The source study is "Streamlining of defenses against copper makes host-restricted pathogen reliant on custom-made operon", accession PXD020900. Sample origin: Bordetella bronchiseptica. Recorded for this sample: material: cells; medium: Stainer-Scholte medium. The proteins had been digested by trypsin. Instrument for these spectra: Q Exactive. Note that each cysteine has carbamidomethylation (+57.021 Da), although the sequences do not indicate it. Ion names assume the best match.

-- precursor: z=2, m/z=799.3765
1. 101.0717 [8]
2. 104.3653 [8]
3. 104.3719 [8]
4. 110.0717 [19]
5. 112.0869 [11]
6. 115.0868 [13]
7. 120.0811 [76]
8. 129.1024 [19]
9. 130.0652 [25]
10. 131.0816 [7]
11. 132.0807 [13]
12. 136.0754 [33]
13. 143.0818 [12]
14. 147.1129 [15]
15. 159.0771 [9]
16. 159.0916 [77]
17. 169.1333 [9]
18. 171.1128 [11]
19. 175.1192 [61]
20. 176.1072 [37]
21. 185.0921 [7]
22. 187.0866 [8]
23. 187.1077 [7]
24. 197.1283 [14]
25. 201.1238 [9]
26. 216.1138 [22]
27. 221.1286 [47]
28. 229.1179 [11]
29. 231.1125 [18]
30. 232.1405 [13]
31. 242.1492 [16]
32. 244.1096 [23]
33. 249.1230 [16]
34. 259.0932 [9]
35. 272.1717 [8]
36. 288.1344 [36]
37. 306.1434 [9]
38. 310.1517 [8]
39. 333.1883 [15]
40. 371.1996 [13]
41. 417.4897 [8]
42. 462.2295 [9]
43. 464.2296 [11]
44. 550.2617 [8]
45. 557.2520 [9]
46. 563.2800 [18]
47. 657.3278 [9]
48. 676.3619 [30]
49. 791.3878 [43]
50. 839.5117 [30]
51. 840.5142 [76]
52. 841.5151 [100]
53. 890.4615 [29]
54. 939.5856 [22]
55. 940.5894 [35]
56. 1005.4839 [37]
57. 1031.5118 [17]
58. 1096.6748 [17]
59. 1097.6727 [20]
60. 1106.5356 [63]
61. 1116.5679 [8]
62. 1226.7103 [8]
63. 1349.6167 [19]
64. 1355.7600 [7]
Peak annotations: 175.1192 = y1, 232.1405 = y2, 333.1883 = y3, 462.2295 = y4, 563.2800 = y5, 676.3619 = y6, 791.3878 = y7, 890.4615 = y8, 1005.4839 = y9, 1106.5356 = y10, 1349.6167 = y12, 249.1230 = b2, 306.1434 = b3, 231.1125 = b2-H2O, 288.1344 = b3-H2O, 221.1286 = a2, 131.0816 = int(TG-CO), 159.0771 = int(TG), 201.1238 = int(DL-CO), 216.1138 = int(GW-CO), 229.1179 = int(DL), 244.1096 = int(GW), 112.0869 = R-NH3 immonium, 120.0811 = F immonium, 159.0916 = W immonium
Best candidate: FTGWTDVDLTETGR 99%
Elemental formula: C70H104N18O25
Backbone bonds with an ion: 12 of 13
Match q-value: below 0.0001
Species: Bordetella bronchiseptica
Neutral mass: 1596.738 Da